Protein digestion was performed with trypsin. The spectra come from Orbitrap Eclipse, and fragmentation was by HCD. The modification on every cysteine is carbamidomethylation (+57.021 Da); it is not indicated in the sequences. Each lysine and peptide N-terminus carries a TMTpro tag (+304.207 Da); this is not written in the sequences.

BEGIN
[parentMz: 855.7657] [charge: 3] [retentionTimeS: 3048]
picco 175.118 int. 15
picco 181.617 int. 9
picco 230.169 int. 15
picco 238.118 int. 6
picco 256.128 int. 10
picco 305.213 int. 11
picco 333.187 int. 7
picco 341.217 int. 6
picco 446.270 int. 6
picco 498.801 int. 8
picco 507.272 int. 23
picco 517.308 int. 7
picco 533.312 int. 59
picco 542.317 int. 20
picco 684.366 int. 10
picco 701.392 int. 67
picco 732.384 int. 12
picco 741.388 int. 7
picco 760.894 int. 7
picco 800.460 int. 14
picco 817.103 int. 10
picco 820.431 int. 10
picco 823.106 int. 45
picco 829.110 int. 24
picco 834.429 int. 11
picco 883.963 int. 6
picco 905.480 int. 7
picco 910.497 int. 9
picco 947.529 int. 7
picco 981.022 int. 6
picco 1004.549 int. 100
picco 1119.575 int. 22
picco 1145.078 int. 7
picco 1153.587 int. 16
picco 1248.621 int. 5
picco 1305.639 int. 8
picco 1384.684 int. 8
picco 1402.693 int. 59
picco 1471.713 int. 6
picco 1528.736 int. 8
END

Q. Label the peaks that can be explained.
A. 175.118: y1, 333.187: y3, 446.270: y4, 517.308: y5, 701.392: y7, 800.460: y8, 947.529: y9, 1004.549: y10, 1119.575: y11, 1248.621: y12, 1305.639: y13, 1402.693: y14, 507.272: b2, 498.801: b4++, 684.366: y7-NH3, 1384.684: y14-H2O, 1471.713: y15-H3PO4, 1528.736: y16-H3PO4, 981.022: y17-H3PO4++, 533.312: b5-H3PO4++, 732.384: b9-H3PO4++, 760.894: b10-H3PO4++, 834.429: b11-H3PO4++, 883.963: b12-H3PO4++, 823.106: p-H3PO4+++, 238.118: internal-PSA-H2O, 256.128: internal-PSA, 305.213: cleaved tag

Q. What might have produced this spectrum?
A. SDKGS(+79.97)PGEDGFVPSALGTR, secure

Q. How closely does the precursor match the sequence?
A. Taking 855.7662 as the calculated m/z, the error equals -0.6 ppm.

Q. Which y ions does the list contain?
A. y1, y3, y4, y5, y7, y8, y9, y10, y11, y12, y13 and y14.